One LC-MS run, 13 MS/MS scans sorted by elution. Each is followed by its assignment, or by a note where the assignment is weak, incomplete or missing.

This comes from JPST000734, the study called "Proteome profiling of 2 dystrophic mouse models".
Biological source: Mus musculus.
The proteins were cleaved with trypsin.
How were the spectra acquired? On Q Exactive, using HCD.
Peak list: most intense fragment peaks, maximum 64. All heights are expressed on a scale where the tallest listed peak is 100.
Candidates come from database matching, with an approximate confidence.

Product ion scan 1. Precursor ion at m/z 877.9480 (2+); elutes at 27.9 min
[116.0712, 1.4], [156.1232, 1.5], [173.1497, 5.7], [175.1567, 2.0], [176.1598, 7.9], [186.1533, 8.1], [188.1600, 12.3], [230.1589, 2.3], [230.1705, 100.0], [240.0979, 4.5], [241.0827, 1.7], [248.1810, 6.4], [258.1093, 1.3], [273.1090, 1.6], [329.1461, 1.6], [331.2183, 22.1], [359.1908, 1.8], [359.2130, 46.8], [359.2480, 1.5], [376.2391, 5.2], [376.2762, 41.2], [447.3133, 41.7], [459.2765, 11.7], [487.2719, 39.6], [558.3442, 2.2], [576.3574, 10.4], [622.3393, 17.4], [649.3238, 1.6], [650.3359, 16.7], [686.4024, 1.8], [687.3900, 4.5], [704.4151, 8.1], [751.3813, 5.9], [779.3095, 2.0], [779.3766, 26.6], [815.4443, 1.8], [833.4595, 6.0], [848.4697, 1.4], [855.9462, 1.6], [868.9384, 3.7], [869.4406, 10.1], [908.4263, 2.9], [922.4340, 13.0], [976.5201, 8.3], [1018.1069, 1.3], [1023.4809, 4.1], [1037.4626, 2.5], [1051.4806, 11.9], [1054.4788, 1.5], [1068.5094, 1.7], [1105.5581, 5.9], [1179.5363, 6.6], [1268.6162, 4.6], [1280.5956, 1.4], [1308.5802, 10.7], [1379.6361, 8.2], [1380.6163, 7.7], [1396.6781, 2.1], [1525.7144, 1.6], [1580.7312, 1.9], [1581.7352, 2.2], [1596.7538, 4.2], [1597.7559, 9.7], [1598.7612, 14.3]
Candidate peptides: {"[TMT6plex]-EQYEE[Methyl]EQEAK[TMT6plex]": "90%"}
Molecular formula: C70[13C]8H121N15[15N]2O28
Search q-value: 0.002
Observed mass: 1753.881 Da
Explained peaks:
230.1705 → tag ion
240.0979 → int EQ-H2O
258.1093 → int EQ
273.1090 → int EE[Methyl]
329.1461 → int QEA
331.2183 → a1
359.2130 → b1
359.2480 → y1-NH3
376.2762 → y1
447.3133 → y2
459.2765 → a2
487.2719 → b2
558.3442 → y3-H2O
576.3574 → y3
622.3393 → a3
650.3359 → b3
686.4024 → y4-H2O
687.3900 → y4-NH3
704.4151 → y4
751.3813 → a4
779.3766 → b4
815.4443 → y5-H2O
833.4595 → y5
868.9384 → prec-H2O^2
869.4406 → prec-NH3^2
922.4340 → b5
976.5201 → y6
1023.4809 → a6
1051.4806 → b6
1105.5581 → y7
1179.5363 → b7
1268.6162 → y8
1308.5802 → b8
1396.6781 → y9

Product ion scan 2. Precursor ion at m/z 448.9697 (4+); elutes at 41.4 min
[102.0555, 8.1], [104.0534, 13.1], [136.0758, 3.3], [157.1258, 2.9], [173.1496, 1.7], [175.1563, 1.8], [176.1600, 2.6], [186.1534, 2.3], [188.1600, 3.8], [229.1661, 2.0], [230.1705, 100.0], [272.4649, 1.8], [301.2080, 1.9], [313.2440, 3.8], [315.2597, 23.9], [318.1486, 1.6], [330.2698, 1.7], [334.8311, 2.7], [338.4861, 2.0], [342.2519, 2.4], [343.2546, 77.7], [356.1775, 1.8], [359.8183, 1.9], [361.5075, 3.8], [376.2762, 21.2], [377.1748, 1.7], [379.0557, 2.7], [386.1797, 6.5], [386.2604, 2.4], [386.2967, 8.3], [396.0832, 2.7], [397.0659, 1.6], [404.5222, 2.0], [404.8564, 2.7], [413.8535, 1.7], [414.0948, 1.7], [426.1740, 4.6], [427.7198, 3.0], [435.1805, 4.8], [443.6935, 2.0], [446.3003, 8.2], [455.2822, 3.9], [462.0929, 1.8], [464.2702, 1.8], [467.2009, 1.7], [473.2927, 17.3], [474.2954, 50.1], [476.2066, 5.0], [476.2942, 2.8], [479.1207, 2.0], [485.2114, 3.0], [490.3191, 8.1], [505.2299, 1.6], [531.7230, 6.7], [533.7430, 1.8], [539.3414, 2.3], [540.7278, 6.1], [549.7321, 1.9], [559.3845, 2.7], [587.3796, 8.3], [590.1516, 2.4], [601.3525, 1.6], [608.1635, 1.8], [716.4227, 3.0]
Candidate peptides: {"[TMT6plex]-LMIEM[Oxidation]DGTENK[TMT6plex], carrying a calcium ion in place of two protons (+37.947 Da) at an undetermined site": "90%"}
Observed mass: 1791.850 Da
Explained peaks:
102.0555 → imm E
104.0534 → imm M
230.1705 → tag ion
315.2597 → a1
343.2546 → b1
376.2762 → y1
446.3003 → a2
473.2927 → y2-NH3
474.2954 → b2
490.3191 → y2
559.3845 → a3
587.3796 → b3
716.4227 → b4

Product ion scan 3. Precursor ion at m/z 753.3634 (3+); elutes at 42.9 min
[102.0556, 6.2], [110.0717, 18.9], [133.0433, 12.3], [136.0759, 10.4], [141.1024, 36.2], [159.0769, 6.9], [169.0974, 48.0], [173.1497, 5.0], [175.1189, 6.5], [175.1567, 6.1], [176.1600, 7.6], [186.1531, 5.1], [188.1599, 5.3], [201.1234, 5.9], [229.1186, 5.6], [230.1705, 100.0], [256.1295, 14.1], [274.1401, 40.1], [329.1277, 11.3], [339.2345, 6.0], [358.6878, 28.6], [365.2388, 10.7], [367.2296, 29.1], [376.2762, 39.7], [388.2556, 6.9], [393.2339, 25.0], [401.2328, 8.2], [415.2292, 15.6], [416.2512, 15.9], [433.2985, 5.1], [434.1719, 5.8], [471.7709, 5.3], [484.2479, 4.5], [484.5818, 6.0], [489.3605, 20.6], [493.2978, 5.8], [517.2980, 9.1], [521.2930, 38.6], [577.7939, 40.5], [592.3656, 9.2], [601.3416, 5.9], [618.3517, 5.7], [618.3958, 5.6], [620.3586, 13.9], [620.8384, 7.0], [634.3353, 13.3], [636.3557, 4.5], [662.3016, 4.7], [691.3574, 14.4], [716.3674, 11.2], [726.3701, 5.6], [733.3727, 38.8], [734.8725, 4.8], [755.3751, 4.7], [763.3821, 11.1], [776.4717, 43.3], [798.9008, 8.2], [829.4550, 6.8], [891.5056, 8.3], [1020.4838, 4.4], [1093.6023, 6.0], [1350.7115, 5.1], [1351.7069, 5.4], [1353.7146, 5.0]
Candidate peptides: {"[TMT6plex]-HPHDIIDD[Dehydrated]INSGAVEC[Carbamidomethyl]PAS": "45%", "[TMT6plex]-HPHDIID[Dehydrated]DINSGAVEC[Carbamidomethyl]PAS": "40%"}
These differ only in where the modification sits.
Observed mass: 2257.068 Da
Explained peaks (first sequence):
102.0556 → imm E
110.0717 → imm H
133.0433 → imm C(cam)
159.0769 → y2-H2O
230.1705 → tag ion
256.1295 → y3-H2O
274.1401 → y3
329.1277 → int C[Carbamidomethyl]PA
339.2345 → a1
358.6878 → b4^2
367.2296 → b1
415.2292 → b5^2
434.1719 → y4
471.7709 → b6^2
577.7939 → b8^2
601.3416 → b3
634.3353 → b9^2
691.3574 → b10^2
716.3674 → b4
734.8725 → b11^2
763.3821 → b12^2
798.9008 → b13^2
829.4550 → b5

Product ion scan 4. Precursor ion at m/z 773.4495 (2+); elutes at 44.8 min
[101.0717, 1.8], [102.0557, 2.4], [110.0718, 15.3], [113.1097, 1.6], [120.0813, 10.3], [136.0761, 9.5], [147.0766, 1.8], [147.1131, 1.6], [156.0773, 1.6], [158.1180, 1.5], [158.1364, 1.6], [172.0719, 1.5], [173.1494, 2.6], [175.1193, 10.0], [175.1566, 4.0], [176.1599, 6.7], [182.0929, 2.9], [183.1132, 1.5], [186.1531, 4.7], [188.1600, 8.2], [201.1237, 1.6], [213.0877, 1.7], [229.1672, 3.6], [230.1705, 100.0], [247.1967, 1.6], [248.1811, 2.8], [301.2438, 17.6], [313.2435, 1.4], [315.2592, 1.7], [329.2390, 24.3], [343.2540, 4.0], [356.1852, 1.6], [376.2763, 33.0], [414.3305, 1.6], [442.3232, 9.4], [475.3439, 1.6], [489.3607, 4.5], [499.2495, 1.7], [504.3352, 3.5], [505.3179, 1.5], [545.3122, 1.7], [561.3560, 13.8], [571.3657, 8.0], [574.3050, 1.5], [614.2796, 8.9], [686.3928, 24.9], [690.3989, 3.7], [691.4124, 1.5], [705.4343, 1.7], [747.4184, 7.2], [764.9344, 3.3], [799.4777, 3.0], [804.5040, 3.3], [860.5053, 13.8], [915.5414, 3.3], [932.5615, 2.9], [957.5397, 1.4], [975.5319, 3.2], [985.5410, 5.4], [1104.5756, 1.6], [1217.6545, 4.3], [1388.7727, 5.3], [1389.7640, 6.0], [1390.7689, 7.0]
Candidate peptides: {"[TMT6plex]-VLEDLGEGQK[TMT6plex]": "99%"}
Molecular formula: C62[13C]8H118N14[15N]2O22
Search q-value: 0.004
Observed mass: 1544.884 Da
Termini: one end was not made by the enzyme
Explained peaks:
101.0717 → imm Q
102.0557 → imm E
230.1705 → tag ion
301.2438 → a1
329.2390 → b1
376.2763 → y1
414.3305 → a2
442.3232 → b2
504.3352 → y2
561.3560 → y3
571.3657 → b3
686.3928 → b4
690.3989 → y4
747.4184 → y5
764.9344 → prec-NH3^2
799.4777 → b5
860.5053 → y6
957.5397 → a7
975.5319 → y7
985.5410 → b7
1104.5756 → y8
1217.6545 → y9

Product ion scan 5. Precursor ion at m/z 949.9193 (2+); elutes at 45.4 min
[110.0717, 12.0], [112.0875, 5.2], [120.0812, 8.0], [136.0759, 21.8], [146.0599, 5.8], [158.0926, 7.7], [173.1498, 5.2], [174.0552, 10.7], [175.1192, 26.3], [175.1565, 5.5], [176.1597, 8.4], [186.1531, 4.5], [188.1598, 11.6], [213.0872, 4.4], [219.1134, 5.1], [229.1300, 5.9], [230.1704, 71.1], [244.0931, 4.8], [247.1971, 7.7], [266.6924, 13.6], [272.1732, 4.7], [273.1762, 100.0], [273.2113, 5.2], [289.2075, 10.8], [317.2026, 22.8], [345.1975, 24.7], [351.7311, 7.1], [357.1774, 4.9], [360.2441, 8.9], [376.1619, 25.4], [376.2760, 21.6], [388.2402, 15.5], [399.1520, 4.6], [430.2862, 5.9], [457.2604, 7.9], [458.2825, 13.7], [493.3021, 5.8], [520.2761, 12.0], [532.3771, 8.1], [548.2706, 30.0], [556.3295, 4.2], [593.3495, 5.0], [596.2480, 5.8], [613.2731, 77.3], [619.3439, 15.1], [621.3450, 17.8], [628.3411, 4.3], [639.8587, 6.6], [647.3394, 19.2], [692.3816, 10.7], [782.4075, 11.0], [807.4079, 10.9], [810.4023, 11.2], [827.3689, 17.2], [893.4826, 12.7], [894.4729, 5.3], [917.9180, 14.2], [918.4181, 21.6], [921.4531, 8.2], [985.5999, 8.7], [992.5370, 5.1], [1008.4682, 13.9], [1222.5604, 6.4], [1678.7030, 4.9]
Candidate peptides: {"[TMT6plex]-SAC[Carbamidomethyl]VYM[Oxidation]DVDGYW[Dioxidation]R": "90%"}
Molecular formula: C79[13C]4H120N19[15N]O27S2
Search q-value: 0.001
Observed mass: 1897.824 Da
Explained peaks:
112.0875 → imm R-NH3
136.0759 → imm Y
158.0926 → y1-NH3
175.1192 → y1
230.1704 → tag ion
289.2075 → a1
317.2026 → b1
360.2441 → a2
376.1619 → y2-NH3
388.2402 → b2
520.2761 → a3
548.2706 → b3
596.2480 → y4-NH3
613.2731 → y4
619.3439 → a4
647.3394 → b4
782.4075 → a5
810.4023 → b5
827.3689 → y6
917.9180 → prec-CH4SO^2
918.4181 → prec-CH4SO^2 13C
1008.4682 → b7-CH4SO
1222.5604 → b9-CH4SO

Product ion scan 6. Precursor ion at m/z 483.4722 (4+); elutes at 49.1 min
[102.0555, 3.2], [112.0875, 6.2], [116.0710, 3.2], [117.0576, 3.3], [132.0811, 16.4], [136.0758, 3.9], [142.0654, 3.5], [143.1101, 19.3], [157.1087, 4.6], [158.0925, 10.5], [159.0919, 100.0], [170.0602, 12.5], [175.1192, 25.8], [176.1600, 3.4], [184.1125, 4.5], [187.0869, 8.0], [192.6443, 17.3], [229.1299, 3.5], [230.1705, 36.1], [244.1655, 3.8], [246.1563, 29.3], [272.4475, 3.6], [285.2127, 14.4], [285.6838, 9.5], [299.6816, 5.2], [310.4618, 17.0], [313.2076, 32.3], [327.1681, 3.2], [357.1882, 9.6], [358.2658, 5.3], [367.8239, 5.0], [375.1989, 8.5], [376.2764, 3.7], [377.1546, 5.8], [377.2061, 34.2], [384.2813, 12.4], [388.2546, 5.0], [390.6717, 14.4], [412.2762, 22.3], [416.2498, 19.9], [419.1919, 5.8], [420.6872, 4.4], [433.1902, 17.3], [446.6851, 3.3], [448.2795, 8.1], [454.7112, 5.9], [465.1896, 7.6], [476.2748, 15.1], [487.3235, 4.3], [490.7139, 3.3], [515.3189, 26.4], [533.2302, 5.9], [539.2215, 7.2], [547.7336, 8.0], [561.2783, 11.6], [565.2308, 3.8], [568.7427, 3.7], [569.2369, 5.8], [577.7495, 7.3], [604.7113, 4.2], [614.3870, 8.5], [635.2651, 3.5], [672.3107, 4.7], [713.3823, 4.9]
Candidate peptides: {"[TMT6plex]-M[Oxidation]VWDNAEIQWEAR + a calcium ion in place of two protons (+37.947 Da) (site open)": "90%"}
Observed mass: 1929.860 Da
Explained peaks:
102.0555 → imm E
112.0875 → imm R-NH3
157.1087 → y1-H2O
158.0925 → y1-NH3
159.0919 → imm W
175.1192 → y1
229.1299 → y2-NH3
230.1705 → tag ion
246.1563 → y2
357.1882 → y3-H2O
375.1989 → y3
377.2061 → b1
412.2762 → b2-CH4SO
448.2795 → a2
476.2748 → b2
561.2783 → y4
568.7427 → y9-H2O^2
569.2369 → y9-NH3^2
577.7495 → y9^2
635.2651 → y10^2
672.3107 → y5-NH3
713.3823 → b4-CH4SO

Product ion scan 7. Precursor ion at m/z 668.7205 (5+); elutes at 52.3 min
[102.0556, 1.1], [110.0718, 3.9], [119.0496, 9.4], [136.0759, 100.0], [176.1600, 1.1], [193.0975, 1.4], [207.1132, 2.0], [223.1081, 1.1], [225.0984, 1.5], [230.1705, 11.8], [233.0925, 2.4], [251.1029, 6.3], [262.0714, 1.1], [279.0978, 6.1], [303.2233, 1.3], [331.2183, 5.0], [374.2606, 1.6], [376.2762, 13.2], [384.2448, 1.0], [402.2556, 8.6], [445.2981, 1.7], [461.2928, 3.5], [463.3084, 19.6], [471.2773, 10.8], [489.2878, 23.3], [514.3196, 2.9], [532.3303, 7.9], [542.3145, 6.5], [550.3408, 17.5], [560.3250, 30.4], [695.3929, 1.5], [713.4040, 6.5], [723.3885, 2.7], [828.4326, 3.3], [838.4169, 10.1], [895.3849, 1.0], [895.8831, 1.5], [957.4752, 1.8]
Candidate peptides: {"[TMT6plex]-TASAYDYGYSHGLTDSSLLLEDYSSK[TMT6plex] and a potassium ion in place of a proton (+37.956 Da), position not fixed by the fragments": "40%", "something unlisted": "60%"}
Observed mass: 3338.566 Da
Explained peaks:
102.0556 → imm E
110.0718 → imm H
136.0759 → imm Y
223.1081 → int YS-CO
225.0984 → int SH
230.1705 → tag ion
233.0925 → int YS-H2O
251.1029 → int YS
279.0978 → int YD
303.2233 → a1
331.2183 → b1
374.2606 → a2
376.2762 → y1
384.2448 → b2-H2O
402.2556 → b2
445.2981 → y2-H2O
461.2928 → a3
463.3084 → y2
471.2773 → b3-H2O
489.2878 → b3
532.3303 → y3-H2O
542.3145 → b4-H2O
550.3408 → y3
560.3250 → b4
695.3929 → y4-H2O
713.4040 → y4
723.3885 → b5
828.4326 → y5
838.4169 → b6
957.4752 → y6

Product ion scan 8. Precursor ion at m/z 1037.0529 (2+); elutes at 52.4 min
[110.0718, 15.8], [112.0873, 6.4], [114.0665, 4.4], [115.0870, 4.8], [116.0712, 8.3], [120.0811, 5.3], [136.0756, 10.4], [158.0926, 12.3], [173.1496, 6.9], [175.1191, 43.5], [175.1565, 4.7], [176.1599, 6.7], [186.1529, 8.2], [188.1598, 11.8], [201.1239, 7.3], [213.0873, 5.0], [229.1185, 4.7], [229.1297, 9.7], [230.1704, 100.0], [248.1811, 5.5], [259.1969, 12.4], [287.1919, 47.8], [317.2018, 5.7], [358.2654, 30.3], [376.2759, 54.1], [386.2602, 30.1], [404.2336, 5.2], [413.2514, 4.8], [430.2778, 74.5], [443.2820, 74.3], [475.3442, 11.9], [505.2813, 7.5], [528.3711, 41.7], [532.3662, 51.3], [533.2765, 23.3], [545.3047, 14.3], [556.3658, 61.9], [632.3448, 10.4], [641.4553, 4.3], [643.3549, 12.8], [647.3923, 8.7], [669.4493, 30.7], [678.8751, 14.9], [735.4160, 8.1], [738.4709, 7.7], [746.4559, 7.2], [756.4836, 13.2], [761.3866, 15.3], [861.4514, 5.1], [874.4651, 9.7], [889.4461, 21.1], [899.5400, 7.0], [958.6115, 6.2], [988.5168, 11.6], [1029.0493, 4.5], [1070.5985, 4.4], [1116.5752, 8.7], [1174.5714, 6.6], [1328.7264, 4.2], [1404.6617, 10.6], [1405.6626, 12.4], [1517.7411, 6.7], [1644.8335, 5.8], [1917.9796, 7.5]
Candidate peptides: {"[TMT6plex]-GVGIISE[Methyl]GNETVEDIAAR": "90%"}
Molecular formula: C85[13C]4H150N23[15N]O32
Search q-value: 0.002
Observed mass: 2072.091 Da
Explained peaks:
112.0873 → imm R-NH3
158.0926 → y1-NH3
175.1191 → y1
201.1239 → int IS
229.1185 → int VE
229.1297 → y2-NH3
230.1704 → tag ion
259.1969 → a1
287.1919 → b1
358.2654 → a2
386.2602 → b2
413.2514 → y4-NH3
430.2778 → y4
443.2820 → b3
528.3711 → a4
545.3047 → y5
556.3658 → b4
641.4553 → a5
669.4493 → b5
738.4709 → b6-H2O
756.4836 → b6
874.4651 → y8
899.5400 → b7
1070.5985 → b9
1174.5714 → y11
1404.6617 → y13
1405.6626 → y13 13C
1517.7411 → y14

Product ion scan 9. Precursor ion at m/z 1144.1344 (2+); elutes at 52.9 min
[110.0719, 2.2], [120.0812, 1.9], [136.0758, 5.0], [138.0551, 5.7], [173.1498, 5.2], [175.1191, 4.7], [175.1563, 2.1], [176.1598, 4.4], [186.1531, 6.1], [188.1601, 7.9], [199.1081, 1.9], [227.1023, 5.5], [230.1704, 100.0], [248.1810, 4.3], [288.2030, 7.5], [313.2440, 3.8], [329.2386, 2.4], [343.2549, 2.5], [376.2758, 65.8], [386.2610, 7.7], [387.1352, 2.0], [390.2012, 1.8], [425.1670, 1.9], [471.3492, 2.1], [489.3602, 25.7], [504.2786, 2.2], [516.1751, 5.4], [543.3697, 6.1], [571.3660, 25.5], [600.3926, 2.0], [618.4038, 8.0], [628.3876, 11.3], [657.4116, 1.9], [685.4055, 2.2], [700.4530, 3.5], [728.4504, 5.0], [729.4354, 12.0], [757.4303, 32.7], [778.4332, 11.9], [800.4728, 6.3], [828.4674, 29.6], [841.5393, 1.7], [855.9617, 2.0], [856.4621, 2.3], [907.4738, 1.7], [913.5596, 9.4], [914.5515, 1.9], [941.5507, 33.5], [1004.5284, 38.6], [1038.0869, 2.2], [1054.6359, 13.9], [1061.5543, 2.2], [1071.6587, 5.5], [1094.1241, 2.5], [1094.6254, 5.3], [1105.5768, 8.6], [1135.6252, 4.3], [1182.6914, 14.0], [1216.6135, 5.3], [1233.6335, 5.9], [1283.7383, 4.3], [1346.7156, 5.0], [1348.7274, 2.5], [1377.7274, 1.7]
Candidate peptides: {"[TMT6plex]-LK[Succinyl]GEALLQTPEC[Carbamidomethyl]EIK[TMT6plex]": "90%"}
Molecular formula: C95[13C]8H173N21[15N]2O32S
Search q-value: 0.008
Observed mass: 2286.254 Da
Explained peaks:
199.1081 → int TP
227.1023 → int PE
230.1704 → tag ion
343.2549 → b1
376.2758 → y1
387.1352 → int PEC[Carbamidomethyl]
471.3492 → y2-H2O
489.3602 → y2
516.1751 → int PEC[Carbamidomethyl]E
543.3697 → a2
571.3660 → b2
600.3926 → a3
618.4038 → y3
628.3876 → b3
729.4354 → a4
757.4303 → b4
778.4332 → y4
800.4728 → a5
828.4674 → b5
907.4738 → y5
913.5596 → a6
941.5507 → b6
1004.5284 → y6
1054.6359 → b7
1105.5768 → y7
1135.6252 → prec-NH3^2
1182.6914 → b8
1216.6135 → y8-NH3
1233.6335 → y8
1283.7383 → b9
1346.7156 → y9

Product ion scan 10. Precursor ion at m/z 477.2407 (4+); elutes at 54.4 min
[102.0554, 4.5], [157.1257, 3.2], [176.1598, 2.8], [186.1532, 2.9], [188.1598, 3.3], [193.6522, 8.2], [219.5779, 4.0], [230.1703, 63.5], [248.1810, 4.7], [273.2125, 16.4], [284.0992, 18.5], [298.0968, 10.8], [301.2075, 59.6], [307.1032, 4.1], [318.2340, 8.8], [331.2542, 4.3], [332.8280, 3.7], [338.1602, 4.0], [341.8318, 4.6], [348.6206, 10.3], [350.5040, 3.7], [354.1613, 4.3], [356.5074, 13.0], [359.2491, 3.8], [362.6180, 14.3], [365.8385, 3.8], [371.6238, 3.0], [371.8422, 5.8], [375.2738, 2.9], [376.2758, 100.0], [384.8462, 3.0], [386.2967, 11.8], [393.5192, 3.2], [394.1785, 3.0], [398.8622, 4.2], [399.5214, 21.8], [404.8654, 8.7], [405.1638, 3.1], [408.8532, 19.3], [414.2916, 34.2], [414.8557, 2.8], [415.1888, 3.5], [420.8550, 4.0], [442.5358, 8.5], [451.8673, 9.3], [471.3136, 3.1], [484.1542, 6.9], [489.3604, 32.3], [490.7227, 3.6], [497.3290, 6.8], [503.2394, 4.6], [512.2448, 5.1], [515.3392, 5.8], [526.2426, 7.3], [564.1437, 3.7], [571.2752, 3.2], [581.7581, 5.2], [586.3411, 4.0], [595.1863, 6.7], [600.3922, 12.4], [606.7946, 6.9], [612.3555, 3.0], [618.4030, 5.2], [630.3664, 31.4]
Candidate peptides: {"[TMT6plex]-AITDAAMM[Oxidation]AEELK[TMT6plex] plus a calcium ion in place of two protons (+37.947 Da), site not determined": "45%", "[TMT6plex]-AITDAAM[Oxidation]MAEELK[TMT6plex] with a calcium ion in place of two protons (+37.947 Da) (unlocalised)": "45%"}
These differ only in where the modification sits.
Observed mass: 1904.934 Da
Explained peaks (first sequence):
102.0554 → imm E
230.1703 → tag ion
273.2125 → a1
301.2075 → b1
359.2491 → y1-NH3
376.2758 → y1
386.2967 → a2
414.2916 → b2
489.3604 → y2
497.3290 → b3-H2O
515.3392 → b3
600.3922 → y3-H2O
612.3555 → b4-H2O
618.4030 → y3
630.3664 → b4

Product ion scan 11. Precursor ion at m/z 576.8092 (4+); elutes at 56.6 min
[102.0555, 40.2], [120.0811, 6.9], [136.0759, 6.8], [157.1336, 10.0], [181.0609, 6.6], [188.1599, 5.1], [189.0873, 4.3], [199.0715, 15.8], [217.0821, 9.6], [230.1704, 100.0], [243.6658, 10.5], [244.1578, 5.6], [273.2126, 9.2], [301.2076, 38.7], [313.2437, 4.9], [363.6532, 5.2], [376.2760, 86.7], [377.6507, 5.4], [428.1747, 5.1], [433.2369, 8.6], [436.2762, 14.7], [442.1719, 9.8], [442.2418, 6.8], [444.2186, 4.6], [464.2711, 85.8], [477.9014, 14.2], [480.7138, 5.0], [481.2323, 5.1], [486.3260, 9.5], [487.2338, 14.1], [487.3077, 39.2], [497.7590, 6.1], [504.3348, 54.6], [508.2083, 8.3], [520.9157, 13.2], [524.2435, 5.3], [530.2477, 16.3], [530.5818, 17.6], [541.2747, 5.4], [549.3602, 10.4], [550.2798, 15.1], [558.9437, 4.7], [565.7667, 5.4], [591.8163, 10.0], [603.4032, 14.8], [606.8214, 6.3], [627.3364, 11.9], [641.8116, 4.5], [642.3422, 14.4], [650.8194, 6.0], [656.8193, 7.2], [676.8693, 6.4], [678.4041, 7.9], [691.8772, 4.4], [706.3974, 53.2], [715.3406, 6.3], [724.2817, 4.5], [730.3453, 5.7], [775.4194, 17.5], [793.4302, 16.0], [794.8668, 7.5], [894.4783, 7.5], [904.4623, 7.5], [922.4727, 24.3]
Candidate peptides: {"[TMT6plex]-AYLESEVAISEELVQK[TMT6plex], carrying a potassium ion in place of a proton (+37.956 Da) at an undetermined site": "90%"}
Observed mass: 2303.208 Da
Explained peaks:
102.0555 → imm E
136.0759 → imm Y
189.0873 → int ES-CO
199.0715 → int ES-H2O
217.0821 → int ES
230.1704 → tag ion
244.1578 → y2-NH3^2
273.2126 → a1
301.2076 → b1
376.2760 → y1
433.2369 → y5-H2O^2
436.2762 → a2
442.2418 → y5^2
464.2711 → b2
486.3260 → y2-H2O
487.3077 → y2-NH3
497.7590 → y6-H2O^2
504.3348 → y2
541.2747 → y7-H2O^2
549.3602 → a3
550.2798 → y7^2
603.4032 → y3
606.8214 → y8^2
642.3422 → y9^2
678.4041 → a4
691.8772 → y10^2
706.3974 → b4
775.4194 → b5-H2O
793.4302 → b5
894.4783 → a6
904.4623 → b6-H2O
922.4727 → b6

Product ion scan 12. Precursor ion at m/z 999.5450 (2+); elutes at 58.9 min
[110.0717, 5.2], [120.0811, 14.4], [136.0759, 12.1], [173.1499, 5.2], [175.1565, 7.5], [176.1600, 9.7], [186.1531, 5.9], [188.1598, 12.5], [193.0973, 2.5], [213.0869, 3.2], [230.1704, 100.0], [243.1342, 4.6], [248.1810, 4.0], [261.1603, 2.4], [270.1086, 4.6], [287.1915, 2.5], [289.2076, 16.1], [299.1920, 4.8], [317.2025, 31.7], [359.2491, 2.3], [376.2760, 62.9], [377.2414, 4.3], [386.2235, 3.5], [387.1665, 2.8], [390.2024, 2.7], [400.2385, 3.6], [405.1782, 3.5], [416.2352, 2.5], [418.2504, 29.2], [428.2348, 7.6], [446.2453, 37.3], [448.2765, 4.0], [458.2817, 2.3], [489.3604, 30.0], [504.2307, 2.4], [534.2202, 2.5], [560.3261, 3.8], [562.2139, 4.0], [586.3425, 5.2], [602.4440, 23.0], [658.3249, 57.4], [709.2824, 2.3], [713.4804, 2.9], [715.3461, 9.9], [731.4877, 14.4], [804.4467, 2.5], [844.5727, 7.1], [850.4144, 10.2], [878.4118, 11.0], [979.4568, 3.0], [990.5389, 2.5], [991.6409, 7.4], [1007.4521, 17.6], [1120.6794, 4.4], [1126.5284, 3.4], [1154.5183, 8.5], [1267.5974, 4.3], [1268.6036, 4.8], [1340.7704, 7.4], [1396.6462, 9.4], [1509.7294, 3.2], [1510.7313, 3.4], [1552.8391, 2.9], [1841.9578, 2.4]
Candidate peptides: unidentified
Observed mass: 1997.075 Da

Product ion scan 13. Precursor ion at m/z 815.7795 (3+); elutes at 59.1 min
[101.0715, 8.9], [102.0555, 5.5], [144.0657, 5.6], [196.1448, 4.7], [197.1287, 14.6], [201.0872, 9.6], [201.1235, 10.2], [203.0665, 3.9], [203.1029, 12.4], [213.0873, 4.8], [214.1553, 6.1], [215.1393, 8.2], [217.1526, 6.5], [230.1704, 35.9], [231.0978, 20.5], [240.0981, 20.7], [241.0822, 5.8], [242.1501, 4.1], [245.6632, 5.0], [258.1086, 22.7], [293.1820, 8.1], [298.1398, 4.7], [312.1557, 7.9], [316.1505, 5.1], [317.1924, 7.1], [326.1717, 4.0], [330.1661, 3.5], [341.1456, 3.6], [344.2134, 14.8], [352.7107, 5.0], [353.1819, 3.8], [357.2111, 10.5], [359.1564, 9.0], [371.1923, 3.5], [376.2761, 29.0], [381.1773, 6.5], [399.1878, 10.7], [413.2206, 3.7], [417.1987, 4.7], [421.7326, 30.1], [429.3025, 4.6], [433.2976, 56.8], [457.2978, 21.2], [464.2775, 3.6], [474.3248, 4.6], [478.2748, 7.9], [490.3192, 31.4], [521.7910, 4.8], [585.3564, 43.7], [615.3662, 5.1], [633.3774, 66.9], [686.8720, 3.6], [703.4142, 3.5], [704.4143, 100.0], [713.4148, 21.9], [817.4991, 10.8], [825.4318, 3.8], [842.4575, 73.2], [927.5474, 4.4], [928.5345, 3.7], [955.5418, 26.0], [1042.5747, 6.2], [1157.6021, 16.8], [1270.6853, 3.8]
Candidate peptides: {"[TMT6plex]-NLQQEISDLTEQIAE[Methyl]GGK[TMT6plex]": "90%"}
Molecular formula: C99[13C]8H179N25[15N]2O37
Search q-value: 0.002
Observed mass: 2444.317 Da
Explained peaks:
101.0715 → imm Q
102.0555 → imm E
197.1287 → int LT-H2O
201.0872 → int E[Methyl]G
201.1235 → int IS
203.0665 → int SD
203.1029 → int TE-CO
213.0873 → int TE-H2O
214.1553 → int LQ-CO
215.1393 → int LT
217.1526 → y2^2
230.1704 → tag ion
231.0978 → int TE
240.0981 → int QE-H2O
242.1501 → int LQ
245.6632 → y3^2
258.1086 → int QE
298.1398 → int ISD-H2O
312.1557 → int EIS-H2O
316.1505 → int ISD
317.1924 → y4^2
330.1661 → int EIS
341.1456 → int TEQ-H2O
344.2134 → b1
352.7107 → y5^2
353.1819 → int QEI-H2O
359.1564 → int TEQ
371.1923 → int QEI
376.2761 → y1
417.1987 → int SDLT
429.3025 → a2
433.2976 → y2
457.2978 → b2
464.2775 → y7-H2O^2
490.3192 → y3
585.3564 → b3
615.3662 → y4-H2O
633.3774 → y4
704.4143 → y5
713.4148 → b4
817.4991 → y6
825.4318 → b5-NH3
842.4575 → b5
927.5474 → y7-H2O
928.5345 → y7-NH3
955.5418 → b6
1042.5747 → b7
1157.6021 → b8
1270.6853 → b9